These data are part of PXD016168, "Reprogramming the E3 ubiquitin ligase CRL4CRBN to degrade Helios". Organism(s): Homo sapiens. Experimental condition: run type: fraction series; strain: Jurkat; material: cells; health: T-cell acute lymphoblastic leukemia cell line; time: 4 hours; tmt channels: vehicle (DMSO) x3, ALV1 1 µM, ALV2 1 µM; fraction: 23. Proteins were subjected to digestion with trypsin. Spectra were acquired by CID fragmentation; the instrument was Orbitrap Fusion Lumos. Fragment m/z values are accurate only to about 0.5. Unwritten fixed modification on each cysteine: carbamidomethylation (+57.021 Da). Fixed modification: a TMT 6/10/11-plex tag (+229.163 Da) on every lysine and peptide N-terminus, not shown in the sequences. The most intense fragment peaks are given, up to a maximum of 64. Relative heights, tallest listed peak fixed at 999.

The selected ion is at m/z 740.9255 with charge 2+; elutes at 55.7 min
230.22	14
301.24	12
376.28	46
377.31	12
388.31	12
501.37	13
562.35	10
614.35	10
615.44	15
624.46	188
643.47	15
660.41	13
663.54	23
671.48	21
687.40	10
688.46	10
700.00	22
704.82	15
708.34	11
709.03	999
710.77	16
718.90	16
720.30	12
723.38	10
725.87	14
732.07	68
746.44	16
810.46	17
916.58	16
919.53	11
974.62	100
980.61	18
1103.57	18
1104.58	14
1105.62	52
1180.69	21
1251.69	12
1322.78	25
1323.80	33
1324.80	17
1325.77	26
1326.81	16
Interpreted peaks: y_1 +K at 376.28 | y_4 +GTE at 663.54 | y_9 at 1180.69 | b_5 at 671.48 | b_9 at 1105.62 | precursor-H2O(2+) at 732.07 | y_1 13C at 377.31
Peptide: ASLGIM[+15.9949]GTEK
Confidence: highly likely
Modified residues: oxidation on M6 | Error: -0.5 ppm | Intensity explained: 12% | Bond coverage: 4 of 9 | Species: Homo sapiens | Precursor neutral mass: 1479.836 Da | Stretches of unproven order: S2-I5, G7-E9